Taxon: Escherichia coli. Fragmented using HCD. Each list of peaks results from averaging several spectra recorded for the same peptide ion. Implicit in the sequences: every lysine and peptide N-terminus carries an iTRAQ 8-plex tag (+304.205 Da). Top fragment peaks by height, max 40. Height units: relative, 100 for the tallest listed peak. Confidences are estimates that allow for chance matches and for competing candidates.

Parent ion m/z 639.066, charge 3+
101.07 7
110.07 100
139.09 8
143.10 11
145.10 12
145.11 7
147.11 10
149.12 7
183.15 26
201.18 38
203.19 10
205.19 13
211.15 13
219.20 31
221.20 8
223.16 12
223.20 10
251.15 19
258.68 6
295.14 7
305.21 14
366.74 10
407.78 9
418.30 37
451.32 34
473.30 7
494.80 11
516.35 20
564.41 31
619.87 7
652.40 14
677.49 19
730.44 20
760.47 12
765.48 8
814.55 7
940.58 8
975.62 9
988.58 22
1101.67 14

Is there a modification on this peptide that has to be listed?
None to report.

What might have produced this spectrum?
LPSQPLPIIGSGK - almost certain, 99%

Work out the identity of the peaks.
451.32 y1 +K, 652.40 y4 +GSG, 765.48 y5 +I, 975.62 y7 +PI, 418.30 b1 +L, 730.44 b4 +PSQ, 940.58 b6 +PL, 101.07 imm Q, 305.21 cleaved tag